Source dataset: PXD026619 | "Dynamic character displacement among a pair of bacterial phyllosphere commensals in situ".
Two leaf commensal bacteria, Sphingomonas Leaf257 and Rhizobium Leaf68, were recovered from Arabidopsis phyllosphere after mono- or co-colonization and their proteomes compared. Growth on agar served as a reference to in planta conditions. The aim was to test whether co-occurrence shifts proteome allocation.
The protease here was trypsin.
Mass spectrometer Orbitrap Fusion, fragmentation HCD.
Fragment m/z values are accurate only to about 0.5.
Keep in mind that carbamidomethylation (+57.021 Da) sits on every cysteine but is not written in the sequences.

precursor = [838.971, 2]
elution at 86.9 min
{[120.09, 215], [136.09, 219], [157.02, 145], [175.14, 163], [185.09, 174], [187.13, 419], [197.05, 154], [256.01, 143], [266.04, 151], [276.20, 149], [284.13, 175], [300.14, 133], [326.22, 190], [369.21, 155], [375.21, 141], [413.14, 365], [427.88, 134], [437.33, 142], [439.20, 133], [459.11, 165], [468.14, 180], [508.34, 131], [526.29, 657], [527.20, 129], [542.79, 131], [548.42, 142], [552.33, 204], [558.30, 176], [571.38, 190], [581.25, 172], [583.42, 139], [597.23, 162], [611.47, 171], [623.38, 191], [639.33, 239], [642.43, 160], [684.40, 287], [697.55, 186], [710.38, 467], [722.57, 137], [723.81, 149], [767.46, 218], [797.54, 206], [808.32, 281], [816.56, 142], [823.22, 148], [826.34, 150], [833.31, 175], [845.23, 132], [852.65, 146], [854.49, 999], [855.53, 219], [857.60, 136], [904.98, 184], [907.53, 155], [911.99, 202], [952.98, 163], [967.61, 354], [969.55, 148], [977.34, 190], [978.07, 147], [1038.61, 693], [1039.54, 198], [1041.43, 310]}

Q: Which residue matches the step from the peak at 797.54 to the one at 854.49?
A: Between the peaks lies a gap of 56.95, matching glycine (G), for which the residue mass is 57.02.

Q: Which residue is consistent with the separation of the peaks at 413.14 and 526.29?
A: The separation is 113.15, consistent with leucine or isoleucine (L/I) at residue mass 113.08.

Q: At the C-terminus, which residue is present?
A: R = arginine.

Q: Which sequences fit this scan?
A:
* SPVELIAIGIGHDVTR - 0.99

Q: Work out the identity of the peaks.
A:
y1	175.14
b2	185.09
y2	276.20
b3	284.13
y3	375.21
b4	413.14
y8 2+	427.88
b5-H2O	508.34
b5	526.29
b5 isotope	527.20
a6	611.47
b6	639.33
y6	684.40
y13 2+	697.55
b7	710.38
y7	797.54
y8	854.49
y8 isotope	855.53
y9	967.61
y10	1038.61
y10 isotope	1039.54

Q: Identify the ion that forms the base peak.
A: The ion at m/z 854.49 is y8, corresponding to the last 8 residues (GIGHDVTR), charge 1+.